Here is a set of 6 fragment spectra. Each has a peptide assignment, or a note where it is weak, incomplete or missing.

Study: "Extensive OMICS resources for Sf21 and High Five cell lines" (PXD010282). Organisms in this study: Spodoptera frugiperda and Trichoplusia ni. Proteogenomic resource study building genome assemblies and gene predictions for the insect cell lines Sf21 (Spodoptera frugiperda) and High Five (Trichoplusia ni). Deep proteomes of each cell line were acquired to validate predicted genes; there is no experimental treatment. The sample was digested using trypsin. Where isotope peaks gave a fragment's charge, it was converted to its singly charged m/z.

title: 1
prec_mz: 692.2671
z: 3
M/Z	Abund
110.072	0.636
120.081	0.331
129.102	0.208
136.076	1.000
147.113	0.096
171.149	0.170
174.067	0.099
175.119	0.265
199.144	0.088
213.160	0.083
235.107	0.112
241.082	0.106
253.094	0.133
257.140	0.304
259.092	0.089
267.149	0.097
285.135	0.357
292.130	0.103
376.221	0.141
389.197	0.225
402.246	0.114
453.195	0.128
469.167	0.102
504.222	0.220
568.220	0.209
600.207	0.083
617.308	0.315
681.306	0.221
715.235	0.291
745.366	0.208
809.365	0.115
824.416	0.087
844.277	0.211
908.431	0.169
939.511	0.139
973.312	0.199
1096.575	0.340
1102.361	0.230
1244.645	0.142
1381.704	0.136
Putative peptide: HDDTMDEEEYQLDMM(ox)R with an M+1 precursor
ID confidence: tentative, 55%
Runners-up: HDDTMDEEEYQLDM(ox)MR with an M+1 precursor (tentative, 45%)
The fragments leave the site open.
Precursor neutral mass: 2073.779 Da (M+1 peak)
Interpreted peaks, taking the likeliest candidate: 175.119 (y1), 453.195 (y3), 568.220 (y4), 681.306 (y5), 809.365 (y6), 253.094 (b2), 469.167 (b4), 600.207 (b5), 715.235 (b6), 844.277 (b7), 973.312 (b8), 1102.361 (b9), 389.197 (y3-CH4SO), 504.222 (y4-CH4SO), 617.308 (y5-CH4SO), 745.366 (y6-CH4SO), 908.431 (y7-CH4SO), 241.082 (EE-H2O internal), 259.092 (EE internal), 292.130 (YQ internal), 110.072 (imm. H), 136.076 (imm. Y)

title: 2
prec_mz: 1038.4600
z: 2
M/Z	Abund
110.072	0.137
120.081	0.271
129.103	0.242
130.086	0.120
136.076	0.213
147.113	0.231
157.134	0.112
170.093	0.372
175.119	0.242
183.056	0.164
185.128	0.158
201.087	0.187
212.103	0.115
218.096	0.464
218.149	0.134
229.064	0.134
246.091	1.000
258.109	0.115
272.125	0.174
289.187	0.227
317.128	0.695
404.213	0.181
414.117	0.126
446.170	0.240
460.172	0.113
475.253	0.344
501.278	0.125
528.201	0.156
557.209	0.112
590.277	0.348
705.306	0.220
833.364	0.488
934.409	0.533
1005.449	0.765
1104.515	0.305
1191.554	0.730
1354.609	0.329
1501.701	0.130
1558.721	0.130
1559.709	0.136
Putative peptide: NMAEAGFYSVATGADDADAAK with an M+1 precursor
ID confidence: firm, 99%
Elemental formula: C87H131N23O34S | Precursor neutral mass: 2074.905 Da (M+1 peak) | Residues the ladder does not order: N1-M2, G13-A14
Interpreted peaks: 147.113 (y1), 218.149 (y2), 289.187 (y3), 404.213 (y4), 475.253 (y5), 590.277 (y6), 705.306 (y7), 833.364 (y9), 934.409 (y10), 1005.449 (y11), 1104.515 (y12), 1191.554 (y13), 1354.609 (y14), 1501.701 (y15), 1558.721 (y16), 246.091 (b2), 317.128 (b3), 446.170 (b4), 129.103 (y1-H2O), 130.086 (y1-NH3), 229.064 (b2-NH3), 557.209 (b6-NH3), 218.096 (a2), 201.087 (AE internal), 258.109 (EAG internal), 272.125 (AEA internal), 120.081 (imm. F), 136.076 (imm. Y)

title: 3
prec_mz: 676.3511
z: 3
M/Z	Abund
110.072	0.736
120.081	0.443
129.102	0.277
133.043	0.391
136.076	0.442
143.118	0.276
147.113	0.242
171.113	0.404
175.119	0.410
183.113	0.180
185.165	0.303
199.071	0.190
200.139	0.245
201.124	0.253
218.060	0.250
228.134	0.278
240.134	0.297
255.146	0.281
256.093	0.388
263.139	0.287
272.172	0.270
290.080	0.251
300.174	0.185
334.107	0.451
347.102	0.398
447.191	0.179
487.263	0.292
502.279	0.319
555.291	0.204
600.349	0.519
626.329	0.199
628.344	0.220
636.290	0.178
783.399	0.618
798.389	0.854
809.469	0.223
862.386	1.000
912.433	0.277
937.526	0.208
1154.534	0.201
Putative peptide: GPPHLPPLQLNPEQM(ox)WR with an M+1 precursor
ID confidence: fair, 80%
Runners-up: GPPHLPPLQLNPEQMW(ox)R with an M+1 precursor (speculative, 10%)
The fragments leave the site open.
Precursor neutral mass: 2026.031 Da (M+1 peak)
Interpreted peaks, taking the likeliest candidate: 175.119 (y1), 636.290 (y4), 862.386 (y6), 502.279 (b5), 300.174 (b6++), 809.469 (b8), 937.526 (b9), 798.389 (y6-CH4SO), 912.433 (y7-CH4SO), 110.072 (imm. H)

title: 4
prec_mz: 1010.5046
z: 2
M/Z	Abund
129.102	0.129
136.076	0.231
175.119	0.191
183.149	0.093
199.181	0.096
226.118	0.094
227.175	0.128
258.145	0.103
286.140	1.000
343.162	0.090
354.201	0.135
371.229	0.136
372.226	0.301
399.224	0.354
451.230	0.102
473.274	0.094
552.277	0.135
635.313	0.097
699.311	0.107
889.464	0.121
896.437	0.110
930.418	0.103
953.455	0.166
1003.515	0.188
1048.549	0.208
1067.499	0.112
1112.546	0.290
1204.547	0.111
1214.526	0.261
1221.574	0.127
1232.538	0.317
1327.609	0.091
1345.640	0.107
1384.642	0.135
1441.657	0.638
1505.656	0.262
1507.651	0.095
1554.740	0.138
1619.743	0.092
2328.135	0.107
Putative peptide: AQDEPASLALYDALATDVR with an M+1 precursor
ID confidence: speculative, 30%
Runners-up: other (fair, 70%)
Precursor neutral mass: 2018.995 Da (M+1 peak)
Interpreted peaks: 175.119 (y1), 1345.640 (b13), 1327.609 (b13-H2O), 1441.657 (b14-NH3), 136.076 (imm. Y)

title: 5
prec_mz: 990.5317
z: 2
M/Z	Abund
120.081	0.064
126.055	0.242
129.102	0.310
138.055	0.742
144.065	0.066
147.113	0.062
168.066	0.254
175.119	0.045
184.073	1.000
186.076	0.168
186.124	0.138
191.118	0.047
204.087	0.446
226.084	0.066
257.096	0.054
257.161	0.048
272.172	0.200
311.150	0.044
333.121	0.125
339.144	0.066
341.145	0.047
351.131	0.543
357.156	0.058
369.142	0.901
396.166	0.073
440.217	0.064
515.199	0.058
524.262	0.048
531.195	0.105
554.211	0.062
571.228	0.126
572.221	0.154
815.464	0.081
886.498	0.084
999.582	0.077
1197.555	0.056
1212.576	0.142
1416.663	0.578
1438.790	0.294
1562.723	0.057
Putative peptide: (fo)-AWAGKPENVLAGQQELIK
ID confidence: speculative, 35%
Runners-up: other (fair, 65%)
Precursor neutral mass: 1979.049 Da
Interpreted peaks: 147.113 (y1), 815.464 (y7), 886.498 (y8), 999.582 (y9), 1438.790 (y13), 357.156 (b3), 129.102 (y1-H2O), 339.144 (b3-H2O), 396.166 (b4-H2O), 524.262 (b5-H2O)

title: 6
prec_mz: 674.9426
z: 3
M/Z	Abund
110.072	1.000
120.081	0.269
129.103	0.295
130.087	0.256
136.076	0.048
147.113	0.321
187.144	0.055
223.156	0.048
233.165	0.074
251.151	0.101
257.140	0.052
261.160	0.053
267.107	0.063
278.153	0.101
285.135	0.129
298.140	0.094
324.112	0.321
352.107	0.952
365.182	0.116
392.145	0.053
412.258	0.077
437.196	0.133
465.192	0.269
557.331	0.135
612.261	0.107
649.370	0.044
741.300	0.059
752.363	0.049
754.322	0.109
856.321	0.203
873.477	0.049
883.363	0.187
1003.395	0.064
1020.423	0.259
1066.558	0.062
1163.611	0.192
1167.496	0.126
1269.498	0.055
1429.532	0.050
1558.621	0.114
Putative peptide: C(pyrocam)AHLFEDFHEC(cam)QTSMK
ID confidence: fair, 70%
Runners-up: other (speculative, 30%)
Precursor neutral mass: 2021.806 Da
Interpreted peaks: 147.113 (y1), 278.153 (y2), 365.182 (y3), 754.322 (y6), 883.363 (y7), 1020.423 (y8), 1167.496 (y9), 1558.621 (y12), 352.107 (b3), 465.192 (b4), 612.261 (b5), 741.300 (b6), 856.321 (b7), 1003.395 (b8), 1269.498 (b10), 1429.532 (b11), 129.103 (y1-H2O), 130.087 (y1-NH3), 324.112 (a3), 437.196 (a4), 223.156 (HL-CO internal), 233.165 (LF-CO internal), 251.151 (HL internal), 257.140 (FH-CO internal), 261.160 (LF internal), 267.107 (HE internal), 285.135 (FH internal), 392.145 (FED internal), 110.072 (imm. H), 120.081 (imm. F)